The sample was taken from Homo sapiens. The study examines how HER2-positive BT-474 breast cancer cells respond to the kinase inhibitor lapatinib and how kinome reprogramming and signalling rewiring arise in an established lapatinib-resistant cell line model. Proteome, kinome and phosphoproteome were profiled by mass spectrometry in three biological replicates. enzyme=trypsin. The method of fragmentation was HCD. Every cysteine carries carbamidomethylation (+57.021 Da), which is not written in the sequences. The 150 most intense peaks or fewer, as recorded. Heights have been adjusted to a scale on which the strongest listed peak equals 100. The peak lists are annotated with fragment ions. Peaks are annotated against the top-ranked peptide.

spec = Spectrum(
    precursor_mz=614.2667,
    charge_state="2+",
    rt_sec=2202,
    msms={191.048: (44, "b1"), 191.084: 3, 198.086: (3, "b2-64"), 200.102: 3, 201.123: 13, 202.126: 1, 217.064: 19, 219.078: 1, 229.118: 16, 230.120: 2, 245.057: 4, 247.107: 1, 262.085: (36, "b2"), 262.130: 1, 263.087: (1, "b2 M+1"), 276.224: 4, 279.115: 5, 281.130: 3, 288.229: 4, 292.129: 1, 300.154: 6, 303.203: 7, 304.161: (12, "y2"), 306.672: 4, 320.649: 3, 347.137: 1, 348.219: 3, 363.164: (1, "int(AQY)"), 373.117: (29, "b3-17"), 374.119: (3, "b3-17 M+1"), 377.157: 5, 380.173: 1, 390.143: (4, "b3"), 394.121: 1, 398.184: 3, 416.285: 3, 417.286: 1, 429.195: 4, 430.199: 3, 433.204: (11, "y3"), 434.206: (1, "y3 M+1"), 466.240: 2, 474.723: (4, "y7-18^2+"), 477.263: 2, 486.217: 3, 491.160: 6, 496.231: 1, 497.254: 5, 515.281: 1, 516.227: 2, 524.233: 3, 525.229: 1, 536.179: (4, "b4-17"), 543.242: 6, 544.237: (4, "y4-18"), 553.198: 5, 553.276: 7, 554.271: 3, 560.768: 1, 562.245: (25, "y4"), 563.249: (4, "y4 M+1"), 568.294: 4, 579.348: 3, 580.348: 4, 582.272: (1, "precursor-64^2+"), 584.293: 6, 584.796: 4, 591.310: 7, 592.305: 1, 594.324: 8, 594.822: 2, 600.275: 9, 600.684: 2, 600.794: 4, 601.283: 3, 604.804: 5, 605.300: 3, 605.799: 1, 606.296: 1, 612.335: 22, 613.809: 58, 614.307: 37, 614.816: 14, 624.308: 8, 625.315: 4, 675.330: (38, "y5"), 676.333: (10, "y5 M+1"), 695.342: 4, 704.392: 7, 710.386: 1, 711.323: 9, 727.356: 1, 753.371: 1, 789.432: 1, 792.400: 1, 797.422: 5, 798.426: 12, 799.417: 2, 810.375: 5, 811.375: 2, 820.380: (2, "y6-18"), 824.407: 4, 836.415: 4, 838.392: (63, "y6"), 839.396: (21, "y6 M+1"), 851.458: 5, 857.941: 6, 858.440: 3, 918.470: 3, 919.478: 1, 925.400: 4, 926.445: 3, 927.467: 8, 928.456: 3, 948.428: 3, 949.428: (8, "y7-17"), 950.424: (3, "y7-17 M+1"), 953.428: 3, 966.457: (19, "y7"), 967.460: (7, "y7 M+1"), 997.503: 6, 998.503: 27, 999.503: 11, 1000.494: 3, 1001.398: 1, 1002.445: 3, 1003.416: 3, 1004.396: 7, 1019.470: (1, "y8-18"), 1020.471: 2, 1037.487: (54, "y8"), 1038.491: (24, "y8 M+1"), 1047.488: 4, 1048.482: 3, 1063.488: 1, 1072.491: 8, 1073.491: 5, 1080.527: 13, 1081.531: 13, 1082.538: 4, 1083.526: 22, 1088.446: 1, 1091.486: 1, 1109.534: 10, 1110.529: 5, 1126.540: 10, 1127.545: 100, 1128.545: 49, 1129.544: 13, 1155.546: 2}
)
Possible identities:
* [+43.0058]-M[+15.9949]AQYLEEER - high, 99%
PTMs: carbamylation on the N-terminus and oxidation on M1
Chemical formula: C50H78N14O20S
Error: -4.0 ppm
Bonds covered: 7 of 8
Protein match: Coiled-coil domain-containing protein 6 (CCDC6, Q16204)
Protein positions: 287-295
Organism: Homo sapiens
Neutral mass: 1226.519 Da
Stretches of unproven order: E8-R9